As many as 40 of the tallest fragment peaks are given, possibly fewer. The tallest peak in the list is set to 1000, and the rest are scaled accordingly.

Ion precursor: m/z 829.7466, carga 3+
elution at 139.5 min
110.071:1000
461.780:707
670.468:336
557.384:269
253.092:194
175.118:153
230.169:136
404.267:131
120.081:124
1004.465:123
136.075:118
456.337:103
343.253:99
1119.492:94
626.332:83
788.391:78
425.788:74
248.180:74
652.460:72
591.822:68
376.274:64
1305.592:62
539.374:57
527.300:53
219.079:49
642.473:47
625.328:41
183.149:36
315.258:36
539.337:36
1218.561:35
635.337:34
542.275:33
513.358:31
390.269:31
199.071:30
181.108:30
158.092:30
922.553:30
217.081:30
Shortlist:
* (+229.16)-LITLHDMESVDSEYYSSLR	99%
Modifications: a TMT 6/10/11-plex tag on the N-terminus | Chemical formula: C106[13C]4H172N25[15N]O37S | Precursor mass error: -0.9 ppm | Intensity explained: 88% | Bonds covered: 14 of 18 | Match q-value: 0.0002 | Order not shown by the fragments: S12-E13, Y15-L18
Fragment matches:
175.118  y1
625.328  y5
788.391  y6
1004.465  y8
1119.492  y9
1218.561  y10
1305.592  y11
343.253  b1
456.337  b2
557.384  b3
670.468  b4
404.267  b5²⁺
922.553  b6
461.780  b6²⁺
527.300  b7²⁺
591.822  b8²⁺
635.337  b9²⁺
158.092  y1-NH3
539.374  b3-H2O
652.460  b4-H2O
626.332  b9-H2O²⁺
315.258  a1
642.473  a4
199.071  internal-ES-H2O
217.081  internal-ES
253.092  internal-HD
110.071  H immonium
136.075  Y immonium
230.169  intact tag

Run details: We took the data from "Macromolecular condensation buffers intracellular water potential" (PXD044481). The sample was prepared from Mus musculus. Sample conditions: material: primary lung fibroblasts; tmt channels: control, hypoosmotic, hyperosmotic, low temperature, high temperature (duplicates) mixed in one run. Proteins were cut into peptides with trypsin. The spectra come from Q Exactive, and fragmentation was by HCD.